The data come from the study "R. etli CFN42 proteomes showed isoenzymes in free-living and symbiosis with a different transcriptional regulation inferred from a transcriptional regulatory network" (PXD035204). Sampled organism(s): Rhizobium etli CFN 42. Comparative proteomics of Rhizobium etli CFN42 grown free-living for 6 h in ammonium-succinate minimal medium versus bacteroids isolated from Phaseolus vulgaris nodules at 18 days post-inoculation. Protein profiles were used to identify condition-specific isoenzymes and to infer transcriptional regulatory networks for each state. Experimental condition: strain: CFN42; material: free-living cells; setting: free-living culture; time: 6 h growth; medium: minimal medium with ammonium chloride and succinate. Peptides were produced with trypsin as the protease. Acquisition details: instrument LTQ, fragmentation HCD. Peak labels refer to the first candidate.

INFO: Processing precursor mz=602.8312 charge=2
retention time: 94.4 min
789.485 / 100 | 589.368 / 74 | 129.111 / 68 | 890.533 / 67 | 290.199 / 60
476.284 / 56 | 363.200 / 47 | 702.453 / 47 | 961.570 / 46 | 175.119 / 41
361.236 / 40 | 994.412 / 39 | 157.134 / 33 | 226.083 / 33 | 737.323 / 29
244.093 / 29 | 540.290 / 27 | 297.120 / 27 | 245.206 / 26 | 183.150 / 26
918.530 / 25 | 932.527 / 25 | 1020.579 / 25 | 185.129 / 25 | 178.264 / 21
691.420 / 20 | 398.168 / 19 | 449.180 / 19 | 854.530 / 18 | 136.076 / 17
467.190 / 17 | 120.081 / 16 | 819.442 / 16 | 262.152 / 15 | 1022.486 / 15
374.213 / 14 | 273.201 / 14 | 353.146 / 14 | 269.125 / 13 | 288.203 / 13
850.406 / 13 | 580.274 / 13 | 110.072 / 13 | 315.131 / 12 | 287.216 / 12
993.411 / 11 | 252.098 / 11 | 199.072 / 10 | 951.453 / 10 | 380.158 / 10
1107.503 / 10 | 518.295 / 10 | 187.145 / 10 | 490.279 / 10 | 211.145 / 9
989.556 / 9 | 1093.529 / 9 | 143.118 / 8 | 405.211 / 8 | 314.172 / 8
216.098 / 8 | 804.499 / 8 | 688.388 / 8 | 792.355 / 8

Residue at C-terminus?
R (arginine).

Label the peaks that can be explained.
175.119 = y1+ | 262.152 = y2+ | 363.200 = y3+ | 476.284 = y4+ | 589.368 = y5+ | 702.453 = y6+ | 789.485 = y7+ | 890.533 = y8+ | 961.570 = y9+ | 244.093 = b2+ | 315.131 = b3+ | 226.083 = b2-H2O+ | 297.120 = b3-H2O+ | 398.168 = b4-H2O+ | 216.098 = a2+

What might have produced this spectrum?
1. ENATSLLITSR | secure
Apparently also in the isolation window: IAATLGFDENR (2+), giving 185.129 = b2+ | 737.323 = y6+ | 850.406 = y7+ | 951.453 = y8+ | 1022.486 = y9+ | 1093.529 = y10+